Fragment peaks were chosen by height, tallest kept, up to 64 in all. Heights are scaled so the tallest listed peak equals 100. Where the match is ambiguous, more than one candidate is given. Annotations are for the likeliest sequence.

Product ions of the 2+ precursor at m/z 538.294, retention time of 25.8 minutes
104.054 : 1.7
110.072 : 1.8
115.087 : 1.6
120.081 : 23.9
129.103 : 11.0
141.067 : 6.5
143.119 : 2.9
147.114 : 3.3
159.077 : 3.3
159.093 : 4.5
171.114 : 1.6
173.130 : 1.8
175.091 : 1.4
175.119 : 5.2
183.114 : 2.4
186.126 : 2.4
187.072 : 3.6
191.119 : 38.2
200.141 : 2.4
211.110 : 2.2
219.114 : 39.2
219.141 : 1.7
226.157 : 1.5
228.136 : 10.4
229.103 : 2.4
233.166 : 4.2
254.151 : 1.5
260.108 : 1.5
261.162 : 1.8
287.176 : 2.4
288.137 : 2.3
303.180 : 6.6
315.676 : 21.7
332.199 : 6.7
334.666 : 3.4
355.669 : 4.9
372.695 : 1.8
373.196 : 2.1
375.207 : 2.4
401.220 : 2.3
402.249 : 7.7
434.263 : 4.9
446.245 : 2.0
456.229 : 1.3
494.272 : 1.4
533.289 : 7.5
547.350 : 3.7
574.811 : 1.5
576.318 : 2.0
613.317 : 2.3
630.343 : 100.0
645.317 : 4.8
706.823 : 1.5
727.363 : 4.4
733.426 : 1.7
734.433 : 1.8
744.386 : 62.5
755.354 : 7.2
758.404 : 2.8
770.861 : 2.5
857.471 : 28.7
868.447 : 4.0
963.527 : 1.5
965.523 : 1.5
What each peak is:
| m/z | ion |
|---|---|
| 104.054 | imm M |
| 120.081 | imm F |
| 175.119 | y1 |
| 191.119 | a2 |
| 200.141 | internal IN-28 |
| 219.114 | b2 |
| 228.136 | internal IN |
| 229.103 | internal PM |
| 233.166 | internal FI-28 |
| 261.162 | internal FI |
| 288.137 | internal MVG |
| 303.180 | y3 |
| 315.676 | y6(2+) |
| 332.199 | b3 |
| 372.695 | y7(2+) |
| 375.207 | internal FIN |
| 402.249 | y4 |
| 446.245 | b4 |
| 456.229 | internal INPM |
| 533.289 | y5 |
| 613.317 | y6-17 |
| 630.343 | y6 |
| 727.363 | y7-17 |
| 744.386 | y7 |
| 857.471 | y8 |
Top candidate: AFINPMVGAR [0.99]
PTMs: none | Chemical formula: C48H78N14O12S | Monoisotopic mass: 1074.5644 Da | Backbone bonds with an ion: 7 of 9 | From protein: DNA-directed RNA polymerase subunit beta (rpoB, A0A4P6HLU9)

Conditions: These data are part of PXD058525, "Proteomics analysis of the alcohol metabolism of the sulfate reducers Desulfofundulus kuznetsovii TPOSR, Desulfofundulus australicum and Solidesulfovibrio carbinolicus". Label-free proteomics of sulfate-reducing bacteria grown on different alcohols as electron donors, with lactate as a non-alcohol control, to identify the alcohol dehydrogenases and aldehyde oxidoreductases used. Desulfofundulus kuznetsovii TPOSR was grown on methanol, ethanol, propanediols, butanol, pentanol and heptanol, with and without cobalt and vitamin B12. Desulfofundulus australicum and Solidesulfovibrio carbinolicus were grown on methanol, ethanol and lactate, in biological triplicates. Sample details: material: cells; genotype: wild type; treatment: electron donor: ethanol; dose: 20 mM; medium: sulfate basal medium with cobalt and vitamin B12; time: mid-exponential phase. Digestion enzyme: trypsin. Which instrument and fragmentation? Orbitrap Exploris 480 and HCD.